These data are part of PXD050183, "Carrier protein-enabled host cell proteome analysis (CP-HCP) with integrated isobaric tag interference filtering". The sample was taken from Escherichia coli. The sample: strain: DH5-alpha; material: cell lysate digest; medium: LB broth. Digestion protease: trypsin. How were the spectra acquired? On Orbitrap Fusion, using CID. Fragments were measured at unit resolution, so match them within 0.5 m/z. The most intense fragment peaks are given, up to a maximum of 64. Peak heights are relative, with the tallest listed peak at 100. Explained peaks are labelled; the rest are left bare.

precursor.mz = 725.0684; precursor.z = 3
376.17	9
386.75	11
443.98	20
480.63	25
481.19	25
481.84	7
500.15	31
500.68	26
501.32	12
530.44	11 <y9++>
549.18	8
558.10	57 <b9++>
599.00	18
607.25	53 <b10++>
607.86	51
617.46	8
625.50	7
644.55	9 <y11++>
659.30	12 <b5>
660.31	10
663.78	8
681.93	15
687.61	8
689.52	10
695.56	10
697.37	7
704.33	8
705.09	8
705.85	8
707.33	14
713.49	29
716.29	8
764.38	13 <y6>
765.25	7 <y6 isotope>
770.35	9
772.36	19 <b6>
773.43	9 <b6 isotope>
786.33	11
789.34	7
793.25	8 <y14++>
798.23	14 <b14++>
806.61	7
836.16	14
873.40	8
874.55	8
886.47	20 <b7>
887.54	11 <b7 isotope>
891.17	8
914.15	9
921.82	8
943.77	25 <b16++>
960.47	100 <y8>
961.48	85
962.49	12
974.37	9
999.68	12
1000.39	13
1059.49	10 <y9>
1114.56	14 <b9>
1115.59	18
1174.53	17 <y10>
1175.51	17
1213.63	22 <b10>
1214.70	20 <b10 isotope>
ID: (tmt)-AAESALNIDVPVNAQYIR
Confidence: very high, 99%
Modified residues: a TMT 6/10/11-plex tag on the N-terminus
Elemental formula: C93[13C]4H158N25[15N]O30
Calculated mass: 2172.1742 Da
Explained intensity: 41%
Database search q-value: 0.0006
Organism: Escherichia coli
Observed mass: 2172.183 Da